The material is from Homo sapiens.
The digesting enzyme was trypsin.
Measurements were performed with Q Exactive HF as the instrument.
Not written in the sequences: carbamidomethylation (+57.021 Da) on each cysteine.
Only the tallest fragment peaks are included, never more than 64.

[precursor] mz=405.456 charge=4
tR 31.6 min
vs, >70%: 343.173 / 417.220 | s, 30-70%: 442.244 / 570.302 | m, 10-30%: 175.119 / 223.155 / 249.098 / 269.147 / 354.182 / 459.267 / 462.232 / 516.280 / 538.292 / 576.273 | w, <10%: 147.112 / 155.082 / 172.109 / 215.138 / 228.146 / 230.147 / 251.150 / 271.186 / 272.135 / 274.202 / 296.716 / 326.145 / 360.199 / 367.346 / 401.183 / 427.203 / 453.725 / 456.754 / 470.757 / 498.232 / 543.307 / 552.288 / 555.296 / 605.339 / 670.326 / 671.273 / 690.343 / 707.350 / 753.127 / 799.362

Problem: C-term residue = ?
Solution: Lysine, K.

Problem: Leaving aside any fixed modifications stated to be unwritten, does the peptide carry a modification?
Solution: No, none.

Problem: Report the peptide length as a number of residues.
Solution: 13 residues.

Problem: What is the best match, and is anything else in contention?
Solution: RADVQHLEDDRHK
ID confidence: high

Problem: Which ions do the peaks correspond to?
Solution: {"y1": 147.112, "int(HL-28)": 223.155, "b2": 228.146, "int(HL)": 251.150, "y4-18^2": 269.147, "int(DR)": 272.135, "b3-17": 326.145, "b3": 343.173, "b6^2": 354.182, "b4": 442.244, "b5-18": 552.288, "y4": 555.296, "b5": 570.302, "y5": 670.326, "b6-17": 690.343, "b6": 707.350, "y6": 799.362}

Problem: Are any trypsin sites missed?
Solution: 2; cleavage was missed after R1 and R11.

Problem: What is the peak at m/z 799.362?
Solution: m/z 799.362 corresponds to y6, i.e. the last 6 residues (EDDRHK), charge 1+.

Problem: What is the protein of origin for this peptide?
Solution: Centrosomal protein of 55 kDa (CEP55, Q53EZ4), residues 288 to 300.

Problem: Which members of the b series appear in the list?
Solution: b2, b3, b4, b5 and b6.